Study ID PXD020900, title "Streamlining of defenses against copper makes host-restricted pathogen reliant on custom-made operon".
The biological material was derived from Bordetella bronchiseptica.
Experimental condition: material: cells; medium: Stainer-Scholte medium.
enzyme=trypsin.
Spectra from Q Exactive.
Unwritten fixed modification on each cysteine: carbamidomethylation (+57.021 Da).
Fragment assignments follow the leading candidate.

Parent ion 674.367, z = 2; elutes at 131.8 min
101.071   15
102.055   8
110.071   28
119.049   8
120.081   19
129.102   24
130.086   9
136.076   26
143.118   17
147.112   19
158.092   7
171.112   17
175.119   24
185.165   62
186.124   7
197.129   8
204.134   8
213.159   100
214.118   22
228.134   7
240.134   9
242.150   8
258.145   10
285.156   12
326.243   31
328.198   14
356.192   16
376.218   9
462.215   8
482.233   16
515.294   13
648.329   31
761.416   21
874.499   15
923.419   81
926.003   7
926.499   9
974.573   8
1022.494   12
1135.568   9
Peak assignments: 175.119 -> y1 +R; 482.233 -> y4 +SYG; 923.419 -> y8; 462.215 -> y8++; 1022.494 -> y9 +V; 1135.568 -> y10 +I; 213.159 -> b2 +IV; 326.243 -> b3 +I; 158.092 -> y1-NH3; 185.165 -> a2; 197.129 -> int(VP); 101.071 -> imm Q; 136.076 -> imm Y
Ranking:
1. IVIVPTQDSYGR (90%)
Calculated monoisotopic mass: 1346.7194 Da
Bonds covered: 5 of 11
Protein match: TIR domain-containing protein (BB0484, A0A0H3LHA0)
Stretches of unproven order: I1-V2, P5-D8, S9-G11